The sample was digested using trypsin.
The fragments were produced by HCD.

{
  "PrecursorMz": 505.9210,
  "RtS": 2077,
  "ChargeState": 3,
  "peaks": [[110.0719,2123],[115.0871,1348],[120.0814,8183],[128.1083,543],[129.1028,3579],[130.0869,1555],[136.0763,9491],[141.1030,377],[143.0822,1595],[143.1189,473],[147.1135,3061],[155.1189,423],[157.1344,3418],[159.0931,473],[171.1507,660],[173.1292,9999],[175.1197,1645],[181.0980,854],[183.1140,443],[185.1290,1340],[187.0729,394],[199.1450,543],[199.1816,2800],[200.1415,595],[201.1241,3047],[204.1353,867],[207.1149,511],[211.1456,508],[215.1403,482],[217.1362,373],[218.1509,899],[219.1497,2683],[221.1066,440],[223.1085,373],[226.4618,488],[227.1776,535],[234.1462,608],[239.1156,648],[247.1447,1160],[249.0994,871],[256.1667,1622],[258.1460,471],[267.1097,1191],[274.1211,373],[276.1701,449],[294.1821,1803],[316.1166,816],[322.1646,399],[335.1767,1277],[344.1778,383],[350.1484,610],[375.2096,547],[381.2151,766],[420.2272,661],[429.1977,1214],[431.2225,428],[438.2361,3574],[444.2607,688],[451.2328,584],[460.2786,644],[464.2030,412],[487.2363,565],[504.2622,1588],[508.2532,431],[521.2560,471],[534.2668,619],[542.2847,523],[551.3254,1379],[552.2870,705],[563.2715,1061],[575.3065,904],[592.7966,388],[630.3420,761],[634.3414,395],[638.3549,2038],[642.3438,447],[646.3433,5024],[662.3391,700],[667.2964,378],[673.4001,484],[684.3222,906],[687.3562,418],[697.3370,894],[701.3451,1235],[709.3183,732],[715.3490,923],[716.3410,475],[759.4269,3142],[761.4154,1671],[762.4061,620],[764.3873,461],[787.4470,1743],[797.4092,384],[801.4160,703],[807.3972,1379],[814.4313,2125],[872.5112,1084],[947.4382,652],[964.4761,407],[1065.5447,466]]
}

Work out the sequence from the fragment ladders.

The 3+ precursor at m/z 505.9210 corresponds to a neutral mass of 1514.741 Da.

y series, C-terminal end first, starting from the mass of water plus a proton (19.018):
y1 147.1135: +128.0957 = K
y2 294.1821: +147.0686 = F
y3 381.2151: +87.0330 = S
y4 438.2361: +57.0210 = G
y5 551.3254: +113.0893 = L/I
y6 638.3549: +87.0295 = S
y7 801.4160: +163.0611 = Y
y8 964.4761: +163.0601 = Y
Subtracting the last y ion from MH+: 551.27 = an unresolved gap

From the N-terminus, the b series, with one proton (1.007) as its origin:
b2 185.1290: +184.1217 = a mass that would fit A + L/I
b4 451.2328: +266.1038 = a mass that would fit E + H
b5 552.2870: +101.0542 = T
b6 715.3490: +163.0620 = Y

The steps fix <gap 184.1217><gap 266.1038>TYYSLGSFK, where a mass stands for residues that they leave open. L = Leu or Ile.

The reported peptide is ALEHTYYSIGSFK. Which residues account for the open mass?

AL accounts for the 184.1217 gap (calc. 184.121).
EH accounts for the 266.1038 gap (calc. 266.102).
Its calculated mass is 1514.741 Da, and the precursor gives 1514.741.

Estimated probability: 99%
Identified fragments: 110.0719 [imm. H], 120.0814 [imm. F], 129.1028 [y1-H2O], 130.0869 [y1-NH3], 136.0763 [imm. Y], 147.1135 [y1], 157.1344 [a2], 185.1290 [b2], 258.1460 [int. SIG], 276.1701 [y2-H2O], 294.1821 [y2], 381.2151 [y3], 420.2272 [y4-H2O], 438.2361 [y4], 451.2328 [b4], 534.2668 [b5-H2O], 551.3254 [y5], 552.2870 [b5], 592.7966 [y10-H2O^2+], 638.3549 [y6], 697.3370 [b6-H2O], 715.3490 [b6], 801.4160 [y7], 947.4382 [b8-H2O], 964.4761 [y8], 1065.5447 [y9]